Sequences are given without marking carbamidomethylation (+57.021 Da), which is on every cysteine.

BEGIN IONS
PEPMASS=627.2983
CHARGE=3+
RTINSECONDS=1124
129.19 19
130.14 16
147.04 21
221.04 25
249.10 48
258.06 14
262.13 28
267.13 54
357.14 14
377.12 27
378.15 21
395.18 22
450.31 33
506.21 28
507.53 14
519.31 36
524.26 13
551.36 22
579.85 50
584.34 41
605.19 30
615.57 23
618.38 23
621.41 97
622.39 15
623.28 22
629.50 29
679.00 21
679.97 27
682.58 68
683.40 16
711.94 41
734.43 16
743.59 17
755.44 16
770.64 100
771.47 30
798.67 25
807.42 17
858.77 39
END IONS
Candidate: EHQEVVGSDGSHVGTVDK
Match confidence: 99%
Modified residues: none
Chemical formula: C77H122N24O31
Explained intensity: 61%
Bond coverage: 13 of 17
Measured neutral mass: 1878.873 Da
Assigned peaks:
129.19	y1-H2O
147.04	y1
249.10	b2-H2O
262.13	y2
267.13	b2
377.12	b3-H2O
395.18	b3
450.31	y9²⁺
506.21	b4-H2O
507.53	b15³⁺ or y10²⁺
519.31	y5
524.26	b4
551.36	y11²⁺
579.85	y12²⁺
584.34	y17³⁺
605.19	b5-H2O
618.38	y6
621.41	precursor-H2O³⁺
623.28	b5
629.50	y13²⁺
679.00	y14²⁺
734.43	y15-H2O²⁺
743.59	y15²⁺
755.44	y7
807.42	y16²⁺

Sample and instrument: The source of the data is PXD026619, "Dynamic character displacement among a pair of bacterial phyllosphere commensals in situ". Organisms in this study: Rhizobium sp. Leaf68 and Sphingomonas sp. Leaf257. Proteolytic enzyme: trypsin. Instrument: Orbitrap Fusion, HCD. Fragment masses are of low resolution, good to about 0.5 m/z.